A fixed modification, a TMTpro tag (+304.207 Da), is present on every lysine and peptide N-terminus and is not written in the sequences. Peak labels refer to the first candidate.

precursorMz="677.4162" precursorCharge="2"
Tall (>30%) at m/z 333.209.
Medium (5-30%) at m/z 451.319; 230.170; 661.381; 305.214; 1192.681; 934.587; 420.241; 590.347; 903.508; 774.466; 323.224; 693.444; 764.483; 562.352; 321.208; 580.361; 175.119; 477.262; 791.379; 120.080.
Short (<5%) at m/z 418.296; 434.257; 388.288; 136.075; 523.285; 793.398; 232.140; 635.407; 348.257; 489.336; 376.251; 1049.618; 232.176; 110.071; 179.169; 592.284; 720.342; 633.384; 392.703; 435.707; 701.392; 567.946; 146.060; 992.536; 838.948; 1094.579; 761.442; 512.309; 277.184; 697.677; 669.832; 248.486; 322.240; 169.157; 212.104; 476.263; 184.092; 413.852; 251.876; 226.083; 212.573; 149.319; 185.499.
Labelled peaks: 451.32 y1 +K | 580.36 y2 +E | 693.44 y3 +L | 764.48 y4 +A | 934.59 y6 +GL | 420.24 b1 +D | 477.26 b2 +G | 590.35 b3 +L | 661.38 b4 +A | 774.47 b5 +L | 903.51 b6 +E | 562.35 a3 | 633.38 a4 | 305.21 tag ion
Possible sequences: {"DGLALEK": "high"}
Formula: C48[13C]14H106N10[15N]4O18
Precursor error: +1.3 ppm
Cleavages seen: 6 of 6
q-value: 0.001
Protein: Arginine/serine-rich coiled-coil protein 2 (Rsrc2, S4R2L4)
Organism: Mus musculus
Neutral mass: 1352.818 Da

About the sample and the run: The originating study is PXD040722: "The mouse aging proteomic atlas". The sample was sourced from Mus musculus. The sample: strain: C57BL/6J; genotype: wild type; mixed in run: ages 6, 15, 24 and 30 months. Enzyme: trypsin. Recorded on Orbitrap Fusion Lumos.